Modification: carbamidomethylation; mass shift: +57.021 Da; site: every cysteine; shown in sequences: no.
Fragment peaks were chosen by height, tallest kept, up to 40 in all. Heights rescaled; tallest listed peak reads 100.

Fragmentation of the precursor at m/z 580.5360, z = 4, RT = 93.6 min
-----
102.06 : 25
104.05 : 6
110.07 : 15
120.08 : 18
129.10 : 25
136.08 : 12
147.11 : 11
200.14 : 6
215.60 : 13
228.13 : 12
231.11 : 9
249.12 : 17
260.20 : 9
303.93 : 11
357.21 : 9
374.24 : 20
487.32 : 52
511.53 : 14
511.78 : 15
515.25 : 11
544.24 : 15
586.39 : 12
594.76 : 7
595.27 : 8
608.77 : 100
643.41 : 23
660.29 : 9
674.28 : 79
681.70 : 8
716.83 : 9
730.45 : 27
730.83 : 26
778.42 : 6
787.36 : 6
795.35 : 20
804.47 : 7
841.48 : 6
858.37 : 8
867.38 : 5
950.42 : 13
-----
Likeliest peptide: TREGN[Deamidated]DLYHEMIESGVINLK [strong]
Mods: deamidation on N5; Calculated monoisotopic mass: 2318.1213 Da; Precursor error: -2.7 ppm; Share of listed intensity explained: 77%; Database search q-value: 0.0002; Organism: Mus musculus; Neutral mass: 2318.115 Da; Residues the ladder does not order: T1-D6, M11-I12
Explained peaks: 102.06 (imm. E); 104.05 (imm. M); 110.07 (imm. H); 129.10 (y(1)-H2O); 136.08 (imm. Y); 147.11 (y(1)); 200.14 (IN-CO internal); 228.13 (IN internal); 260.20 (y(2)); 357.21 (y(3)-NH3); 374.24 (y(3)); 487.32 (y(4)); 544.24 (b(9)(2+)); 586.39 (y(5)); 608.77 (b(10)(2+)); 643.41 (y(6)); 674.28 (b(6)); 730.45 (y(7)); 730.83 (b(12)(2+)); 787.36 (b(7)); 795.35 (b(13)(2+)); 841.48 (y(8)-H2O); 858.37 (b(15)-H2O(2+)); 867.38 (b(15)(2+)); 950.42 (b(8))

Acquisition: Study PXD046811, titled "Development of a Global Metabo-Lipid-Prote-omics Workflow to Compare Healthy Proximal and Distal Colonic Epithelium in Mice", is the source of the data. Sample origin: Mus musculus. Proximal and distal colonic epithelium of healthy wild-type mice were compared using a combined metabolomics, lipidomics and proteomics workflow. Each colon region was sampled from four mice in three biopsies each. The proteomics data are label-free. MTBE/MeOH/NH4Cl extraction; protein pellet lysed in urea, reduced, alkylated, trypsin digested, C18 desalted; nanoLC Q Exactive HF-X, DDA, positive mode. Conditions of this sample: genotype: wild type; health: healthy. Digestion of the proteins employed trypsin. The mass spectrometer used was Q Exactive HF-X, with HCD as the fragmentation method.